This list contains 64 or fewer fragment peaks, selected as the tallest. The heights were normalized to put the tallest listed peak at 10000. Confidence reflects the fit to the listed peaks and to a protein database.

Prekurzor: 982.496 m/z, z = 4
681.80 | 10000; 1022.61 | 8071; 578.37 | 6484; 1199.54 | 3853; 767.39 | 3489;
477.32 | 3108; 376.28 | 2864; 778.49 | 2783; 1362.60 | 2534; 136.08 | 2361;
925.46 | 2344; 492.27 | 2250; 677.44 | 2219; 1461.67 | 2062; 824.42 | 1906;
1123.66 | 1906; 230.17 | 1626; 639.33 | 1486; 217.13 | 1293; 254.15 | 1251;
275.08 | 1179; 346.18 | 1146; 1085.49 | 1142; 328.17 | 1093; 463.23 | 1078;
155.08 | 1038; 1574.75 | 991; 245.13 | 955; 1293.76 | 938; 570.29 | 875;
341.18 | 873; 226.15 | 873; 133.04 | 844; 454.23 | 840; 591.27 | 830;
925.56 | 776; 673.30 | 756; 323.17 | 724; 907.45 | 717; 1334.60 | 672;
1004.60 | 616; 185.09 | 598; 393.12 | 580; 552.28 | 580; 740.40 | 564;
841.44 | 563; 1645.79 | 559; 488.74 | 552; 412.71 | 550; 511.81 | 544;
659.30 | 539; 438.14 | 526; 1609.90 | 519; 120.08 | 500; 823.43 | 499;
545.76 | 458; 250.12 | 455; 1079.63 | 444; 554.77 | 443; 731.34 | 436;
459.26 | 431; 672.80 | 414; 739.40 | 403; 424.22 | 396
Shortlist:
1. (+229.16)-FDFQGTC(+57.02)NYVLATTGC(+57.02)PGVSTQGLTPFTVTTK(+229.16) (high, 99%)
Calculated mass: 3925.9636 Da
Bond coverage: 21 of 31
Protein match: IgGFc-binding protein (FCGBP, Q9Y6R7)
Protein's organism: Homo sapiens
Order taken from the database: F1-D2, T13-V19, S20-Q22, G23-L24
Ions assigned:
681.80 | 10000 n/a; 1022.61 | 8071 y7; 578.37 | 6484 y3; 1199.54 | 3853 b8; 767.39 | 3489 b4;
477.32 | 3108 y2; 376.28 | 2864 y1; 778.49 | 2783 y5; 1362.60 | 2534 b9; 136.08 | 2361 immonium Y;
925.46 | 2344 b6; 492.27 | 2250 b2; 677.44 | 2219 y4; 1461.67 | 2062 b10; 824.42 | 1906 b5;
1123.66 | 1906 y8; 230.17 | 1626 tag ion; 639.33 | 1486 b3; 217.13 | 1293 PF-CO internal; 254.15 | 1251 PGV internal;
275.08 | 1179 C(+57.02)N internal; 346.18 | 1146 TPF internal; 1085.49 | 1142 b7; 328.17 | 1093 TPF-H2O internal; 463.23 | 1078 n/a;
155.08 | 1038 PG internal; 1574.75 | 991 b11; 245.13 | 955 PF internal; 1293.76 | 938 y10; 570.29 | 875 PGVSTQ internal;
341.18 | 873 PGVS internal; 226.15 | 873 n/a; 133.04 | 844 immonium C(cam); 454.23 | 840 n/a; 591.27 | 830 n/a;
925.56 | 776 y6; 673.30 | 756 n/a; 323.17 | 724 n/a; 907.45 | 717 b6-H2O; 1334.60 | 672 a9;
1004.60 | 616 y7-H2O; 185.09 | 598 n/a; 393.12 | 580 n/a; 552.28 | 580 n/a; 740.40 | 564 n/a;
841.44 | 563 n/a; 1645.79 | 559 b12; 488.74 | 552 n/a; 412.71 | 550 n/a; 511.81 | 544 y7 2+;
659.30 | 539 n/a; 438.14 | 526 C(+57.02)NY internal; 1609.90 | 519 y13; 120.08 | 500 immonium F; 823.43 | 499 n/a;
545.76 | 458 n/a; 250.12 | 455 n/a; 1079.63 | 444 n/a; 554.77 | 443 n/a; 731.34 | 436 n/a;
459.26 | 431 LTPF internal; 672.80 | 414 n/a; 739.40 | 403 a4; 424.22 | 396 n/a

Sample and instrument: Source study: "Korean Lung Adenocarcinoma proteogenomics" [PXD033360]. This one is from Homo sapiens. Proteogenomic study of lung adenocarcinoma in never-smokers lacking EGFR and ALK alterations, integrating genome, transcriptome and TMT-based proteome and phosphoproteome of tumors and adjacent normal tissue. Tumors were classified into proliferation, immune, angiogenesis and metabolism subgroups with distinct outcomes. Each run is one high-pH fraction of a TMT 10-plex set mixing several patients' samples. The sample: material: lung tissue; clinical group: never-smoker lung adenocarcinoma without EGFR or ALK alteration; extract: tryptic peptides, high-pH reversed-phase fraction, global proteome; fraction: 20. The peptides result from digestion with trypsin. Fragmentation by HCD; spectra measured on Q Exactive.